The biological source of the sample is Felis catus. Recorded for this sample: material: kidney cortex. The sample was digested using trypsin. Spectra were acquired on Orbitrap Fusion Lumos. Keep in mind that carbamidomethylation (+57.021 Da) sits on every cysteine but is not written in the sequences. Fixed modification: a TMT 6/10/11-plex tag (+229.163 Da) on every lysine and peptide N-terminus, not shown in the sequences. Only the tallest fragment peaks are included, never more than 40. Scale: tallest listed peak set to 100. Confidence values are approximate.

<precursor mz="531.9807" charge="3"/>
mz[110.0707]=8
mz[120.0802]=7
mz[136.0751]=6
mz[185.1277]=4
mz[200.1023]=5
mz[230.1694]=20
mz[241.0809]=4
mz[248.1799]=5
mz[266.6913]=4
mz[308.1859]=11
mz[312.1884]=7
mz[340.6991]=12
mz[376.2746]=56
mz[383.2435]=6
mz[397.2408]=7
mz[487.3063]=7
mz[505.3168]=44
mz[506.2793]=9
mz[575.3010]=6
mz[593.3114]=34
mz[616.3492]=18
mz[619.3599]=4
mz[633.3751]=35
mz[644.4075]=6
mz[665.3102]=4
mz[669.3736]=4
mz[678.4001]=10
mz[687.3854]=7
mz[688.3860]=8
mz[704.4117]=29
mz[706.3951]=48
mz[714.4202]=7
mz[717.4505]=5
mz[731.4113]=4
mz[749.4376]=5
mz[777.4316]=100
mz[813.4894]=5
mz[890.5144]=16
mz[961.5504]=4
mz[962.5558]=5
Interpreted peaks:
120.0802 → imm(F)
185.1277 → int IA
200.1023 → int AQ
230.1694 → intact tag
308.1859 → y3-H2O++
376.2746 → y1
487.3063 → y2-H2O
505.3168 → y2
506.2793 → b2
575.3010 → b3-H2O
593.3114 → b3
616.3492 → y3-NH3
633.3751 → y3
678.4001 → a4
687.3854 → y4-NH3
688.3860 → b4-H2O
704.4117 → y4
706.3951 → b4
749.4376 → a5
777.4316 → b5
890.5144 → b6
961.5504 → b7
Sequence: FESIAIAQEK (0.99)
Molecular formula: C67[13C]8H122N14[15N]2O21 | Theoretical neutral mass: 1592.9180 Da | Share of listed intensity explained: 82% | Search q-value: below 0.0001 | Measured neutral mass: 1592.920 Da | Residues the ladder does not order: F1-E2